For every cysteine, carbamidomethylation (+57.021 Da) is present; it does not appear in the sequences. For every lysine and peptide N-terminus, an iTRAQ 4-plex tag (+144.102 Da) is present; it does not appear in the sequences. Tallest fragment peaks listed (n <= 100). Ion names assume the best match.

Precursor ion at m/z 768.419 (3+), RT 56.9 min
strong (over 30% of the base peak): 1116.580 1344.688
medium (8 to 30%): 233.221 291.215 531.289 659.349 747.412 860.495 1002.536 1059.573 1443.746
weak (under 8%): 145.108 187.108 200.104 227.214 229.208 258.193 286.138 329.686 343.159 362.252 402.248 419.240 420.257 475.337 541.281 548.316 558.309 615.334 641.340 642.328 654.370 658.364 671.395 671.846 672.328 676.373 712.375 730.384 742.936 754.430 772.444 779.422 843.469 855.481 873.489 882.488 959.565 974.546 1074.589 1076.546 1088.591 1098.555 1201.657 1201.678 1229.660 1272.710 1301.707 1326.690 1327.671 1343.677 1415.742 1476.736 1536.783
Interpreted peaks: 145.108 whole tag, 200.104 internal AQ, 286.138 internal GLD, 291.215 y1, 329.686 y4-18^2, 343.159 internal GGLD, 402.248 y2-18, 420.257 y2, 531.289 y3-17, 541.281 b3-17, 548.316 y3, 558.309 b3, 615.334 b10^2, 654.370 b4-17, 658.364 y4-18, 659.349 y4-17, 671.395 b4, 676.373 y4, 730.384 y5-17, 747.412 y5, 754.430 b5-18, 772.444 b5, 843.469 y6-17, 855.481 b6-18, 860.495 y6, 873.489 b6, 959.565 y7, 1002.536 b7, 1074.589 y8, 1116.580 b9, 1229.660 b10, 1301.707 y11, 1327.671 b11-17, 1344.688 b11, 1443.746 b12
Best hit: RQEITTEGGLDVLAQQEK
Confidence: 0.99
Lower-ranked matches: -
Modified residues: only the fixed ones
Monoisotopic mass: 2302.2372 Da
Share of listed intensity explained: 79%
Backbone bonds with an ion: 14 of 17
Protein: Pyridoxine 5'-phosphate synthase (pdxJ, Q5F6P1)
Position in protein: 95-112
Measured neutral mass: 2302.235 Da

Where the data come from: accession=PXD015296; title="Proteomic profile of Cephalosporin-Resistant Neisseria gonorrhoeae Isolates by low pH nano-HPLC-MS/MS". Derived from Neisseria gonorrhoeae. The sample: material: cells; medium: GC agar; time: 20 h growth; extract: whole-cell lysate, tryptic peptides; itraq channels: reference strain ATCC 49226 (114) and three cephalosporin-resistant clinical isolates (115, 116, 117). Enzyme: trypsin. Instrument for these spectra: Q Exactive.